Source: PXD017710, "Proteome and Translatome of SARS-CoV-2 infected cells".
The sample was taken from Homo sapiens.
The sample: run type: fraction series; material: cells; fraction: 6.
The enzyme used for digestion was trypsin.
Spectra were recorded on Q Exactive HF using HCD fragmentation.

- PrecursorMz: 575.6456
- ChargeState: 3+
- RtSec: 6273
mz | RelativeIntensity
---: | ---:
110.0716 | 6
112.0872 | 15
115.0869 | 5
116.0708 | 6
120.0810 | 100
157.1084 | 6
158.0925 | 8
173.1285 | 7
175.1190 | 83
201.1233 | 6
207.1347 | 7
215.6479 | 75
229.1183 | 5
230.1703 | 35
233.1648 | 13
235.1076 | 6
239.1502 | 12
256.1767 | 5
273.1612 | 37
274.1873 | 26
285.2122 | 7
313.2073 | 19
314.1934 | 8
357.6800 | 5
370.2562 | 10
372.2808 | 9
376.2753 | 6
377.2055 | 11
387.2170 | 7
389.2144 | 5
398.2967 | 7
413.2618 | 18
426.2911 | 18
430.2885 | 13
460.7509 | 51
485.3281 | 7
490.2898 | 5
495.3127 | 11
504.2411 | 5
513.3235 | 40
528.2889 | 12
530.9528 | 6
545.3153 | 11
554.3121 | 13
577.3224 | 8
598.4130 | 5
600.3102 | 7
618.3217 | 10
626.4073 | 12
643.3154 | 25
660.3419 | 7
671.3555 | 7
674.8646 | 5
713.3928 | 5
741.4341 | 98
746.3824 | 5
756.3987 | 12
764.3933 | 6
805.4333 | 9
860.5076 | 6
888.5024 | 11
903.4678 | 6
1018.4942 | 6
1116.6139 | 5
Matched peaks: 175.1190 [y1]; 430.2885 [y3]; 215.6479 [y3 2+]; 545.3153 [y4]; 273.1612 [y4 2+]; 660.3419 [y5]; 387.2170 [y6 2+]; 460.7509 [y7 2+]; 618.3217 [y10 2+]; 674.8646 [y11 2+]; 377.2055 [b1]; 490.2898 [b2]; 577.3224 [b3]; 805.4333 [b5]; 157.1084 [y1-H2O]; 158.0925 [y1-NH3]; 313.2073 [y2-H2O]; 314.1934 [y2-NH3]; 413.2618 [y3-NH3]; 207.1347 [y3-NH3 2+]; 528.2889 [y4-NH3]; 643.3154 [y5-NH3]; 756.3987 [y6-NH3]; 903.4678 [y7-NH3]; 1018.4942 [y8-NH3]; 426.2911 [b2-CH4SO]; 513.3235 [b3-CH4SO]; 626.4073 [b4-CH4SO]; 741.4341 [b5-CH4SO]; 888.5024 [b6-CH4SO]; 1116.6139 [b8-CH4SO]; 554.3121 [p-CH4SO 3+]; 173.1285 [internal LS-CO]; 201.1233 [internal LS]; 229.1183 [internal LD]; 256.1767 [internal VR]; 112.0872 [Imm-R-NH3]; 120.0810 [Imm-F]; 230.1703 [whole tag]
Call: (tmt)-M(ox)LSLDFLDDVRR, probability 0.99
Elemental formula: C72[13C]4H126N19[15N]O23S | Monoisotopic mass: 1723.9130 Da | Bond coverage: 9 of 11 | From protein: Signal peptidase complex catalytic subunit SEC11A (SEC11A, P67812) | Neutral mass: 1723.915 Da